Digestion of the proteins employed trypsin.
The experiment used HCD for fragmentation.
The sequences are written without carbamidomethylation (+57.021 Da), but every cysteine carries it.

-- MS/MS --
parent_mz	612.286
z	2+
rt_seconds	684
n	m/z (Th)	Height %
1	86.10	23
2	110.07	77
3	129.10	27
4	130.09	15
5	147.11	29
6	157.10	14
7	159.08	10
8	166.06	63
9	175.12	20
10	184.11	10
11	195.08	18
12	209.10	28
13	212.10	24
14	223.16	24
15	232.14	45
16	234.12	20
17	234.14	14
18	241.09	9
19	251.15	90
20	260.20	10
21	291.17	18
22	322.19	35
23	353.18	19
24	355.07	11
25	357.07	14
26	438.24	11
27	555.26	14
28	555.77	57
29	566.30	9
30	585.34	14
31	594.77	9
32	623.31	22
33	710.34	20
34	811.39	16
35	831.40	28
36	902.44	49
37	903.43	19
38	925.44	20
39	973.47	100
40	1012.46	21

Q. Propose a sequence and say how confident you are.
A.
- NPSNTSGGAFGSK: secure, 99%

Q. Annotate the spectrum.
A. 147.11 [y1]; 234.14 [y2]; 291.17 [y3]; 438.24 [y4]; 566.30 [y6]; 623.31 [y7]; 710.34 [y8]; 811.39 [y9]; 925.44 [y10]; 1012.46 [y11]; 555.26 [y12++]; 212.10 [b2]; 129.10 [y1-H2O]; 130.09 [y1-NH3]; 195.08 [b2-NH3]; 184.11 [a2]

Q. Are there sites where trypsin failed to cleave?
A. Missed sites: 0.

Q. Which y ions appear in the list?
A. y1, y2, y3, y4, y6, y7, y8, y9, y10, y11 and y12.

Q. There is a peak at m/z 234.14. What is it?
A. m/z 234.14 is identified as y2, representing the last 2 residues (SK), charge 1+.

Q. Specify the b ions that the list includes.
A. b2.